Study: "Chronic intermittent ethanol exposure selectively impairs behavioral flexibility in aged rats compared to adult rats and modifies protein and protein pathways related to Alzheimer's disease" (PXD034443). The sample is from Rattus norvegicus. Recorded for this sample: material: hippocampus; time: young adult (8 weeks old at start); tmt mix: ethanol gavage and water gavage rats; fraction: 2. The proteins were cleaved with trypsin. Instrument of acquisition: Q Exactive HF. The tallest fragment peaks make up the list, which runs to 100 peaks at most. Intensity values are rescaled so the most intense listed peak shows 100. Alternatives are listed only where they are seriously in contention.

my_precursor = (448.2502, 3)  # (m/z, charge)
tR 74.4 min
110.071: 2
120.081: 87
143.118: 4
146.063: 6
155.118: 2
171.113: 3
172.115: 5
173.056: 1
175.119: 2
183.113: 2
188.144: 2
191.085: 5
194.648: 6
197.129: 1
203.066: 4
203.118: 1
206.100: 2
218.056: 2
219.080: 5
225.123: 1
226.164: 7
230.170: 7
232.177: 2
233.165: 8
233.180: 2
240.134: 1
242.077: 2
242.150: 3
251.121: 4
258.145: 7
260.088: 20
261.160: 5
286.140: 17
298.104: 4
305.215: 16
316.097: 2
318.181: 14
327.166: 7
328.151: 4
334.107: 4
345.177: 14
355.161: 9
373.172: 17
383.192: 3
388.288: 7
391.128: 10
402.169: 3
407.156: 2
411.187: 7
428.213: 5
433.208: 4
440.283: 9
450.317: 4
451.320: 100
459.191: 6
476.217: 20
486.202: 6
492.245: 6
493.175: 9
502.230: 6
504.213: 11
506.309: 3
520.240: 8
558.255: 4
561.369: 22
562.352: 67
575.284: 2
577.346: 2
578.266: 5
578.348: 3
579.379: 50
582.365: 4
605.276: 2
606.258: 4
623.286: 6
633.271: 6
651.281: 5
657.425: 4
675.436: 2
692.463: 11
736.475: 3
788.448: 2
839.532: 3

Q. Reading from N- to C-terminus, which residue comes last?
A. Lysine, written K.

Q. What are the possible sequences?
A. MSDGLFLQK(tmtpro)
Estimated confidence: almost certain, 99%

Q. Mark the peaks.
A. 120.081 is imm(F); 143.118 is int(GL-CO); 171.113 is int(GL); 173.056 is int(DG); 191.085 is a2; 203.066 is int(SD); 219.080 is b2; 226.164 is y1++; 233.165 is int(LF-CO); 242.077 is int(SDG-H2O); 242.150 is int(LQ); 260.088 is int(SDG); 261.160 is int(LF); 286.140 is int(DGL); 305.215 is whole tag; 316.097 is b3-H2O; 318.181 is int(GLF); 334.107 is b3; 373.172 is int(SDGL); 391.128 is b4; 433.208 is int(DGLF); 451.320 is y1; 476.217 is a5; 486.202 is b5-H2O; 504.213 is b5; 561.369 is y2-H2O; 562.352 is y2-NH3; 579.379 is y2; 623.286 is a6; 633.271 is b6-H2O; 651.281 is b6; 675.436 is y3-NH3; 692.463 is y3; 839.532 is y4

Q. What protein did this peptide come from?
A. Isocitrate dehydrogenase [NAD] subunit alpha, mitochondrial (Idh3a, Q99NA5), residues 206 to 214.

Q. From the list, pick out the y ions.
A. y1, y2, y3 and y4.